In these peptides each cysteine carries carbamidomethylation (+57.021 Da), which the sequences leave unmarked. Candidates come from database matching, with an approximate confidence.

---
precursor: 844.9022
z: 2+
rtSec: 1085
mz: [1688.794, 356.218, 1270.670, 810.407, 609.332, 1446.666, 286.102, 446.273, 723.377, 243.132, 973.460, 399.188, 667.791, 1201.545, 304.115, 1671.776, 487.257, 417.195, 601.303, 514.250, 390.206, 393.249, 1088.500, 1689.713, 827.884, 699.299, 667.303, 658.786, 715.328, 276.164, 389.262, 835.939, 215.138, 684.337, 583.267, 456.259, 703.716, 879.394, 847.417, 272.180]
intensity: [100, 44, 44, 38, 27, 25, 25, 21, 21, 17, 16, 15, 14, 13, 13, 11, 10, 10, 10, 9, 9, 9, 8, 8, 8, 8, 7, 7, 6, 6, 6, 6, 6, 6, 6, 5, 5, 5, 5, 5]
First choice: ELLMNDYSNYGLTR, 99%
Chemical formula: C73H113N19O25S
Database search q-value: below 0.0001
Neutral mass: 1687.790 Da
Residues whose order the peaks leave open: E1-L2, G11-L12, T13-R14
Explained peaks: 215.138: a2, 243.132: b2, 276.164: y2, 356.218: b3, 446.273: y4, 487.257: b4, 601.303: b5, 609.332: y5, 658.786: y11-NH3++, 667.303: y11++, 699.299: b6-NH3, 715.328: y12-NH3++, 723.377: y6, 810.407: y7, 879.394: b7, 973.460: y8, 1088.500: y9, 1446.666: y12, 1688.794: prec

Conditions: Species: Saccharomyces cerevisiae. Experimental condition: strain: BY4741; material: isolated vacuoles; genotype: vps35 deletion; time: stationary phase. Digestion was done with trypsin. The measurements were made on timsTOF Pro.